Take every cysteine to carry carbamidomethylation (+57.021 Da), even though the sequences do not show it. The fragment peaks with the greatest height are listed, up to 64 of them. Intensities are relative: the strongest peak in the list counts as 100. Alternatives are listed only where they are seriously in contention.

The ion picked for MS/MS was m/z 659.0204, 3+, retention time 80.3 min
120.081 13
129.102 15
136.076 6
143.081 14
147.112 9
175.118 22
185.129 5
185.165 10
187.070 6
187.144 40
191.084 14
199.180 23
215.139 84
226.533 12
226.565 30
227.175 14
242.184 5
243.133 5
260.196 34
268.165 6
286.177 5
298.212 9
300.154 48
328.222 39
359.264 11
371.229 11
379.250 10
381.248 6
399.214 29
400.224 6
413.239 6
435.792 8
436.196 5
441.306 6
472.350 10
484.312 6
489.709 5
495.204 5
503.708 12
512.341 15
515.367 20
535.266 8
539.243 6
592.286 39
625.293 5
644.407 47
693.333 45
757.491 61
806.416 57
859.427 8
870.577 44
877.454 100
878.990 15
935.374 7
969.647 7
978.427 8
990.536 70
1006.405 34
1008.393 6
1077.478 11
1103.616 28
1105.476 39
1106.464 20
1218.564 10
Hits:
* SMDDRIGCAVIIEVLKR (almost certain, 99%)
Molecular formula: C83H147N25O26S2 | Monoisotopic mass: 1974.0391 Da | Error: +0.2 ppm | Backbone bonds with an ion: 8 of 16 | Protein match: M42 family peptidase (CBS1_07220, A0AAE5XCM4) | Order not shown by the fragments: S1-M2, D3-C8, V14-K16
Peak labels:
mz,ion
757.491,y6
644.407,y5
870.577,y7
1105.476,b10
1006.405,b9
175.118,y1
515.367,y4
878.990,y15++
191.084,a2
503.708,b9++
1077.478,a10
1218.564,b11
379.250,y6++
435.792,y7++
969.647,y8
935.374,b8

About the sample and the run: The biological material was derived from Fervidobacterium changbaicum. Experimental condition: strain: CBS-1; genome: CP026721. Digestion of the proteins employed trypsin. The instrument used was Orbitrap Exploris 480.